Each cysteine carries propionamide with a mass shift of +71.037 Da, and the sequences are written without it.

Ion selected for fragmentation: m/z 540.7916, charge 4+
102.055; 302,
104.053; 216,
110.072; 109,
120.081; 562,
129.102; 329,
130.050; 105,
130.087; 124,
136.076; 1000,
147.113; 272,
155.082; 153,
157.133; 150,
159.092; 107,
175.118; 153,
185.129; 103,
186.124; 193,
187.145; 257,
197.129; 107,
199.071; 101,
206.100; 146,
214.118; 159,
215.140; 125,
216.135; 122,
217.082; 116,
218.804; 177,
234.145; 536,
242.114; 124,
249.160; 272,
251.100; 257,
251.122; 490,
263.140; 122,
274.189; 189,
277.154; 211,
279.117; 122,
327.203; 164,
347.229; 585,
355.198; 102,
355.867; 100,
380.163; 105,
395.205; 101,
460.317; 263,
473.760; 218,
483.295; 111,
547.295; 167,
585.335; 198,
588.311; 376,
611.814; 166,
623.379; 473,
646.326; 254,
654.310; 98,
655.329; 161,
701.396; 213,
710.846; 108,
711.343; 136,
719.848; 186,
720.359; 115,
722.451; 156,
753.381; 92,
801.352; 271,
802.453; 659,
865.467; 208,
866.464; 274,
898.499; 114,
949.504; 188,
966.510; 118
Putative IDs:
#1 PGSIKPHTQFESEVYILSK - high, 99%
Matched intensity: 56%; Cleavages seen: 14 of 18; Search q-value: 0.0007; Observed mass: 2159.137 Da; Residues the ladder does not order: P1-G2, P6-Q9
Matched peaks: 102.055 [imm E]; 110.072 [imm H]; 120.081 [imm F]; 129.102 [y1-H2O]; 130.087 [y1-NH3]; 136.076 [imm Y]; 147.113 [y1]; 155.082 [b2]; 199.071 [internal ES-H2O]; 214.118 [a3]; 216.135 [y2-H2O]; 217.082 [internal ES]; 234.145 [y2]; 242.114 [b3]; 249.160 [internal YI-CO]; 263.140 [internal VY]; 277.154 [internal YI]; 327.203 [a4]; 347.229 [y3]; 355.198 [b4]; 460.317 [y4]; 473.760 [b9^2+]; 483.295 [b5]; 547.295 [b10^2+]; 611.814 [b11^2+]; 623.379 [y5]; 646.326 [b12-H2O^2+]; 655.329 [b12^2+]; 710.846 [b13-H2O^2+]; 711.343 [b13-NH3^2+]; 719.848 [b13^2+]; 722.451 [y6]

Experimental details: Cleavage enzyme: trypsin. Recorded on Q Exactive.